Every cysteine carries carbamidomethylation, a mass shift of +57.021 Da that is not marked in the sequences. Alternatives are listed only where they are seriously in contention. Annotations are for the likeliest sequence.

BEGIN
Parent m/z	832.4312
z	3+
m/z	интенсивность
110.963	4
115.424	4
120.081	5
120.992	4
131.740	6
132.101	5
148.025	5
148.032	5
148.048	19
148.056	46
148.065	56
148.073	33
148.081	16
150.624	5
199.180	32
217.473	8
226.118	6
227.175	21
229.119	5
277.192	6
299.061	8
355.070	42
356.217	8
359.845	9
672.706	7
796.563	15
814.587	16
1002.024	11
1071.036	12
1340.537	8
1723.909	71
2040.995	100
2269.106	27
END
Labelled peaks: no assignments
ID: no peptide assigned
Precursor neutral mass: 2494.272 Da

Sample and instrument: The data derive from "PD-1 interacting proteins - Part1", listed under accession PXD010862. The sample was taken from Mus musculus. Conditions of this sample: material: CD4+ effector T cells; extract: Strep-Tactin affinity purification of PD-1 complexes. Digested with trypsin. The experiment used Orbitrap Fusion Lumos as its mass spectrometer. The software merged each recognised isotope cluster into one peak at charge 1.